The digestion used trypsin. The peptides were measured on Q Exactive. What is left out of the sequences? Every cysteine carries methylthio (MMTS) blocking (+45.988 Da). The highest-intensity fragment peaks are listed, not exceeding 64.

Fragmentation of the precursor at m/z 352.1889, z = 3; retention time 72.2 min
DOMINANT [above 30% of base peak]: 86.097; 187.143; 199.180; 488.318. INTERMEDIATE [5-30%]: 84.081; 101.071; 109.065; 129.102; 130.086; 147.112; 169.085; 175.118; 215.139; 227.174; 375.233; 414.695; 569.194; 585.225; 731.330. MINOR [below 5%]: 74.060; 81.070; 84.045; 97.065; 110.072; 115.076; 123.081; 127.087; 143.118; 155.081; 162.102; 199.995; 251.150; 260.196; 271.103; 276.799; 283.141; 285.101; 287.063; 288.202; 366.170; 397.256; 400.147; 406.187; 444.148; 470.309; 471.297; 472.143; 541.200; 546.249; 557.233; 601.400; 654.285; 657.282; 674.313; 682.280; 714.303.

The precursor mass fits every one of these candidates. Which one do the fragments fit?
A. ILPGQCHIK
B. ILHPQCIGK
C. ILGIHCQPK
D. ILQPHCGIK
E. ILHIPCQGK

Answer: A

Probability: 0.99
Fragment annotation: 74.060 y1++, 84.045 immonium Q-NH3, 84.081 immonium K-NH3, 86.097 immonium L/I, 101.071 immonium Q, 110.072 immonium H, 127.087 PG-CO internal, 129.102 y1-H2O, 130.086 y1-NH3, 147.112 y1, 155.081 PG internal, 199.180 a2, 227.174 b2, 251.150 HI internal, 260.196 y2, 276.799 y7+++, 283.141 PGQ internal, 287.063 CH internal, 366.170 y6++, 397.256 y3, 400.147 CHI internal, 406.187 y7-NH3++, 414.695 y7++, 472.143 GQCH internal, 546.249 y4, 569.194 PGQCH internal, 657.282 y5-NH3, 674.313 y5, 682.280 PGQCHI internal, 714.303 y6-NH3, 731.330 y6